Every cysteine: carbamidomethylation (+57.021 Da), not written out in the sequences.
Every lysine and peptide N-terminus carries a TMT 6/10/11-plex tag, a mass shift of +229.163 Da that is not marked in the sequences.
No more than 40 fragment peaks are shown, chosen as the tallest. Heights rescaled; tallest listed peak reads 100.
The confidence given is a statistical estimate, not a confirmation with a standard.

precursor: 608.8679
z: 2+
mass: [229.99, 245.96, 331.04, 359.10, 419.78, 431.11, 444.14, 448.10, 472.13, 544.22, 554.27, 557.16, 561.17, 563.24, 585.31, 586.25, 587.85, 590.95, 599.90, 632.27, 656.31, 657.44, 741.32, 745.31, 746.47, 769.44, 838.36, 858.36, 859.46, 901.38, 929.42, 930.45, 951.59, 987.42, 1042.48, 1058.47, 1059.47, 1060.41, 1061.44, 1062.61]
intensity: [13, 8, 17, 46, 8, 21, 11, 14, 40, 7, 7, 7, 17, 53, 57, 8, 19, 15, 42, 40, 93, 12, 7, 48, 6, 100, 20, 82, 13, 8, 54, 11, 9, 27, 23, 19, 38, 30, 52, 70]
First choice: ELLAICLR - secure
Modifications: only the fixed ones
Elemental formula: C51[13C]4H98N13[15N]O14S
Calculated mass: 1215.7212 Da
Precursor mass error: +0.0 ppm
Matched intensity: 67%
Taxon: Saccharomyces cerevisiae
Observed mass: 1215.721 Da
What each peak is: y3 at 448.10, y4 at 561.17, y5 at 632.27, y6 at 745.31, y7 at 858.36, b1 at 359.10, b2 at 472.13, b3 at 585.31, b4 at 656.31, b5 at 769.44, b6 at 929.42, b7 at 1042.48, y3-NH3 at 431.11, y4-NH3 at 544.22, a1 at 331.04, a2 at 444.14, a3 at 557.16, a5 at 741.32, a6 at 901.38, prec-H2O++ at 599.90, b3 M+1 at 586.25, b4 M+1 at 657.44, y6 M+1 at 746.47, y7 M+1 at 859.46, b6 M+1 at 930.45

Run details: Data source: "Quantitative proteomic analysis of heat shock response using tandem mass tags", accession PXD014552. Sample organism: Saccharomyces cerevisiae. Recorded for this sample: run type: fraction series; method: TMT 2-plex, multinotch SPS-MS3, Orbitrap Fusion; fraction: fraction 3. Low-resolution MS/MS; allow 0.5 m/z on fragment masses.